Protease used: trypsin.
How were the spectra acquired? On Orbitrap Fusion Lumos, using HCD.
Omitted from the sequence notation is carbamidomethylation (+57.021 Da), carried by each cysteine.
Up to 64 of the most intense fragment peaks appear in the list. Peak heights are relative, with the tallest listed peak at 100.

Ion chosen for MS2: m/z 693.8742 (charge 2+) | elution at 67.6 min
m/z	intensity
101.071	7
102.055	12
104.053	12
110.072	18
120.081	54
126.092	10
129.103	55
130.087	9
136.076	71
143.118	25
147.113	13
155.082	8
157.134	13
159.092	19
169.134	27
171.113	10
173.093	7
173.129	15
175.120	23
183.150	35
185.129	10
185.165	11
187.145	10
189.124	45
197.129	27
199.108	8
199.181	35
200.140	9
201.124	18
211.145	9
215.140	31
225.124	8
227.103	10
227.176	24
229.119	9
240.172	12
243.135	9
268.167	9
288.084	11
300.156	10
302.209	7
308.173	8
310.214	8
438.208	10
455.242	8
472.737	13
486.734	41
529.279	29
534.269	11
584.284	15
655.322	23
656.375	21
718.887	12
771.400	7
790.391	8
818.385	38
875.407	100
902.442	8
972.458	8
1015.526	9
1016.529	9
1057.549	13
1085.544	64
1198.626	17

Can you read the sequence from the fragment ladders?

Neutral precursor mass: 1385.734 Da, from m/z 693.8742 at charge 2+.

b ions read from the N-terminal end; the starting point is a proton (1.007):
b2 171.113: +170.106 = possibly A + V, or G + L/I
b3 308.173: +137.060 = H
b4 455.242: +147.069 = F
b5 584.284: +129.042 = E
b6 655.322: +71.038 = A
b7 818.385: +163.063 = Y
b8 875.407: +57.022 = G
b9 972.458: +97.051 = P
b10 1085.544: +113.086 = L/I
b11 1198.626: +113.082 = L/I
Difference between MH+ less water and the last b ion: 170.10 = possibly A + V, or G + L/I

Reading, N- to C-terminus: <gap 170.106>HFEAYGPLL<gap 170.10> (unresolved stretches are given as masses). Each L may be isoleucine.

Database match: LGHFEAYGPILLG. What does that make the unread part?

- LG: calculated 170.106, observed 170.106
- LG: calculated 170.106, observed 170.10
Total: 1385.734 Da calculated, 1385.734 Da from the precursor.

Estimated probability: 99%
Peak assignments: [(189.124, "y2 +LG"), (302.209, "y3 +L"), (171.113, "b2 +LG"), (308.173, "b3 +H"), (455.242, "b4 +F"), (584.284, "b5 +E"), (655.322, "b6 +A"), (818.385, "b7 +Y"), (875.407, "b8 +G"), (438.208, "b8++"), (972.458, "b9 +P"), (486.734, "b9++"), (1085.544, "b10 +I"), (1198.626, "b11 +L"), (534.269, "b10-H2O++"), (143.118, "a2"), (790.391, "a7"), (1057.549, "a10"), (155.082, "int(GP)"), (183.150, "int(PI-CO)"), (199.181, "int(IL-CO)"), (211.145, "int(PI)"), (227.176, "int(IL)"), (268.167, "int(GPI)"), (102.055, "Imm-E"), (110.072, "Imm-H"), (120.081, "Imm-F"), (136.076, "Imm-Y")]